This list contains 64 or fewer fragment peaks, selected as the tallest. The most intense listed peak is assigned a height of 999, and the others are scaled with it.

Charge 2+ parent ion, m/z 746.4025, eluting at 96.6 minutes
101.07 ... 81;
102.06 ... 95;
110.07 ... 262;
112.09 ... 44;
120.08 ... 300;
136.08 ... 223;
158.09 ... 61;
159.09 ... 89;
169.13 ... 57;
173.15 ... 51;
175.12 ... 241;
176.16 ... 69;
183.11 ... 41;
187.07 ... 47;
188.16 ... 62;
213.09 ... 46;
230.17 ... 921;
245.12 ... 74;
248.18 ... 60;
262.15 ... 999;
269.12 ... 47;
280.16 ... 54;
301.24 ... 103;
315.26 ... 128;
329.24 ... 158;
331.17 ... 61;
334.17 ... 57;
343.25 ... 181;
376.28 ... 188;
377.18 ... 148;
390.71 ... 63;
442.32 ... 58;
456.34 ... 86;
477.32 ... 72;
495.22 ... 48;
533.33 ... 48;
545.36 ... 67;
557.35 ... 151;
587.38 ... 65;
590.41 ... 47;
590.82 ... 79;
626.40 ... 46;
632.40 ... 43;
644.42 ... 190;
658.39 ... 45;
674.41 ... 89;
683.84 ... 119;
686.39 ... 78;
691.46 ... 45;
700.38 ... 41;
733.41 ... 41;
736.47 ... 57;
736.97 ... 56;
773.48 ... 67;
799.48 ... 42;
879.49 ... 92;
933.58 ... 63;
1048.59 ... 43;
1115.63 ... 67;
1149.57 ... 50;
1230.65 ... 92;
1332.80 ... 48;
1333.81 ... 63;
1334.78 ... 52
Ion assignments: 175.12 (y1), 262.15 (y2), 377.18 (y3), 343.25 (b1), 456.34 (b2), 587.38 (b3), 674.41 (b4), 773.48 (b5), 1115.63 (b8), 1230.65 (b9), 158.09 (y1-17), 245.12 (y2-17), 315.26 (a1), 112.09 (immonium R-17), 230.17 (tag ion)
Shortlist: {"[TMT6plex]-IIMSVLNDN[Deamidated]SR": "99%"}
Precursor error: -4.1 ppm
Explained intensity: 45%
Cleavages seen: 8 of 10
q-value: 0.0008
Protein match: Complement C2 (C2, A0A8I3NQQ5)
Species: Canis lupus
Order taken from the database: L6-D8

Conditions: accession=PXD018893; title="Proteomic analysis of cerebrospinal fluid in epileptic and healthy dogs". Sampled organism(s): Canis lupus familiaris. Sample details: material: cerebrospinal fluid. The digest was prepared with trypsin. Acquired on Q Exactive Plus.